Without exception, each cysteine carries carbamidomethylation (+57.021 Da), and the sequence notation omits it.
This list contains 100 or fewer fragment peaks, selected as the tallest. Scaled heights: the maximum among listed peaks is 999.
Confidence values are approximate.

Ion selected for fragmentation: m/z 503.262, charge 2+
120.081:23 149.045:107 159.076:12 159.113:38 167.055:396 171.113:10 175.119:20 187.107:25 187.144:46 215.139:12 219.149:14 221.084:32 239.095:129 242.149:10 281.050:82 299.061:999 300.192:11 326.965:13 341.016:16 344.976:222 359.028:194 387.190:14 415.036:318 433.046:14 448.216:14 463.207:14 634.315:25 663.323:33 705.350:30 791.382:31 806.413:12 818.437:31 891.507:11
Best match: TLQSLACGR (90%)
Modified residues: only the fixed ones
Monoisotopic mass: 1004.5073 Da
Cleavages seen: 4 of 8
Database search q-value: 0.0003
Protein match: Ubiquitin-protein ligase (A0A0F7SYC4)
Observed mass: 1004.509 Da
Order taken from the database: T1-L2, S4-L5, A6-G8
Annotated peaks: 187.144 = a2; 663.323 = y6; 791.382 = y7; 175.119 = y1; 463.207 = y4; 387.190 = y7-H2O(2+); 215.139 = b2

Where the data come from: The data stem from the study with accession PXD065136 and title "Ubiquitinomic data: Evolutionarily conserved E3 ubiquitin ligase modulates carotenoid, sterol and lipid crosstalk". The sample was obtained from Phaffia rhodozyma. Proteins were extracted from 12 h cultures in urea buffer, alkylated with iodoacetamide, digested with trypsin and desalted on C18. K-ε-GG peptides were enriched by antibody. Analysis used nanoLC C18 on a Q Exactive HF-X in positive mode, DDA top20 with HCD. Conditions of this sample: strain: CBS 6938; material: cells; time: 12 h culture; extract: K-ε-GG ubiquitin remnant peptide enrichment. The proteins were cleaved with trypsin. Acquisition: HCD on Q Exactive HF-X.